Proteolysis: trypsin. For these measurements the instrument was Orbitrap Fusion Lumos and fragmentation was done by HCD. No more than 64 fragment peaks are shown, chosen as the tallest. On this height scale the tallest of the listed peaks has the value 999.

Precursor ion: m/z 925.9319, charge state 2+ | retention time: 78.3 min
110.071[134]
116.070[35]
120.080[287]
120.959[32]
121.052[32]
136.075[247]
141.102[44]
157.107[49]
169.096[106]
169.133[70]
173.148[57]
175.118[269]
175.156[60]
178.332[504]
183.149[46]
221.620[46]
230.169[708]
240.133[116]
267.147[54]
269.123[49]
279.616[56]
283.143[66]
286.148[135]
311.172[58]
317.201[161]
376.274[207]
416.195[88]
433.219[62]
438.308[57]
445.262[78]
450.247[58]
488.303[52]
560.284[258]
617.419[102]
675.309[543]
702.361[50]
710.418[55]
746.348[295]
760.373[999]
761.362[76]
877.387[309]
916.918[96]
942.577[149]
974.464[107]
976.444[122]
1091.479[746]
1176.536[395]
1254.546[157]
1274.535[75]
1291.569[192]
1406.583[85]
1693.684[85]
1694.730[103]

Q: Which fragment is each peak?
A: y1 (175.118), y3 (450.247), y5 (760.373), y7 (974.464), y9 (1176.536), y10 (1291.569), y11 (1406.583), b1 (317.201), b2 (445.262), b3 (560.284), b4 (675.309), b5 (746.348), b6 (877.387), b7 (976.444), b8 (1091.479), b9 (1254.546), y1-18 (157.107), y2-17 (286.148), y3-17 (433.219), y10-17 (1274.535), precursor-18^2+ (916.918), imm(F) (120.080), imm(Y) (136.075), tag ion (230.169)

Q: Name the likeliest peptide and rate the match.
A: {"[+229.1629]-SQDDAMVDYFFQR": 0.99}